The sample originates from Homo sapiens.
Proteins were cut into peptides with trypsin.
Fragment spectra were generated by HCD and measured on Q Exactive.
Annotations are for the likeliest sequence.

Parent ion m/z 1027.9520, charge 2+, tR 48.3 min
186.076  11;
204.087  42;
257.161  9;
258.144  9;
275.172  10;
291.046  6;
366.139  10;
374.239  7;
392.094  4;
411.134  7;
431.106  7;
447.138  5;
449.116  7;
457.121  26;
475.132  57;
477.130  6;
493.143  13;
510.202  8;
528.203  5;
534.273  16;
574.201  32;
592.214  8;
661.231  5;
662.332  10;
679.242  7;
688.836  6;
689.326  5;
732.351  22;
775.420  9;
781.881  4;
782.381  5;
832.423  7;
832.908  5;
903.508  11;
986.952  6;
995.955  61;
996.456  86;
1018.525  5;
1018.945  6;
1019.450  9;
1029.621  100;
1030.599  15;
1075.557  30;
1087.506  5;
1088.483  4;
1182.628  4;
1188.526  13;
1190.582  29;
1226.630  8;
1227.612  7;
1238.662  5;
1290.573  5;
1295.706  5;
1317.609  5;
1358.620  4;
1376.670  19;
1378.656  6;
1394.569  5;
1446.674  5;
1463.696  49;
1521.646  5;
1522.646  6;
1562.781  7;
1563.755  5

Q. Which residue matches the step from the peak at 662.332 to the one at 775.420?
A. They sit 113.088 apart, and that matches leucine or isoleucine (L/I) (residue mass 113.084).

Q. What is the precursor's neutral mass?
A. Result 2053.889 Da; calc: (m/z − 1.00728) × 2.

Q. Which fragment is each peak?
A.
257.16 y2-H2O
258.14 y2-NH3
275.17 y2
291.05 b2
374.24 y3
392.09 b3
475.13 b4-H2O
493.14 b4
534.27 y4
574.20 b5-H2O
592.21 b5
661.23 b6-H2O
662.33 y5
679.24 b6
688.84 y11²⁺
732.35 y12²⁺
775.42 y6
781.88 y13²⁺
782.38 y13²⁺ isotope
903.51 y7
995.96 parent-CH4SO²⁺
996.46 parent-CH4SO²⁺ isotope
1018.53 y8
1018.95 parent-H2O²⁺
1019.45 parent-NH3²⁺
1075.56 y9
1190.58 y10
1376.67 y11
1446.67 y12-NH3
1463.70 y12
1521.65 b13
1522.65 b13 isotope
1562.78 y13

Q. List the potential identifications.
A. C(pyrocam)M(ox)TTVSWDGDKLQC(cam)VQK
Assignment confidence: fairly high

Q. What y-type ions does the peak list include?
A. y2, y3, y4, y5, y6, y7, y8, y9, y10, y11, y12 and y13.